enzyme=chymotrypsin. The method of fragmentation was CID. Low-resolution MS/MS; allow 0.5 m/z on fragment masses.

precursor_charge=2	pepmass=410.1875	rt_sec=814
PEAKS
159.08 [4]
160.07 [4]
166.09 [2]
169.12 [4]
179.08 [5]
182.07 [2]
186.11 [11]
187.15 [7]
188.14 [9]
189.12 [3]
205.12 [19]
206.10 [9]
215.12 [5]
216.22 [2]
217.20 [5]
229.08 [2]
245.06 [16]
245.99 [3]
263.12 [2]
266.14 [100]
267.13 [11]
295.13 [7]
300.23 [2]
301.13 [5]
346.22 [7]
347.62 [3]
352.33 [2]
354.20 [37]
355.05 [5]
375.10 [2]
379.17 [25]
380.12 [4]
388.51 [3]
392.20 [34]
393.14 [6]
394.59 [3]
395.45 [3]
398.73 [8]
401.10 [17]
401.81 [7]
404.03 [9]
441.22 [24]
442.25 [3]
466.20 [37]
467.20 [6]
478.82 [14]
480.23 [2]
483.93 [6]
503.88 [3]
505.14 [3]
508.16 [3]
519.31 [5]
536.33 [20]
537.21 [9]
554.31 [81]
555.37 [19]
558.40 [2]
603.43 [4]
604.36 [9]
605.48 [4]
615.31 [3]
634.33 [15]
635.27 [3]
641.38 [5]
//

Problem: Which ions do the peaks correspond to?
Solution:
266.14	y2
554.31	b6
354.20	b4
466.20	y4
379.17	y3
441.22	b5
536.33	b6-H2O
555.37	b6 13C
401.10	prec-H2O++
634.33	y6
186.11	b2
537.21	y5
467.20	y4 13C
519.31	y5-H2O
355.05	b4 13C
179.08	y1
641.38	b7
169.12	b2-NH3
380.12	y3 13C
635.27	y6 13C
442.25	b5 13C

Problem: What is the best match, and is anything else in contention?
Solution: GQPASISC[Carbamidomethyl] - very high, 99%

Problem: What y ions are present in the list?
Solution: y1, y2, y3, y4, y5 and y6.

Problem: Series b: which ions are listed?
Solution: b2, b4, b5, b6 and b7.

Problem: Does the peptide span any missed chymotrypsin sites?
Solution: No missed cleavages.

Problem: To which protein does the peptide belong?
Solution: Immunoglobulin kappa variable 2D-29 (IGKV2D-29, A0A075B6S2), residues 36 to 43; number of other genes with the same peptide: 4.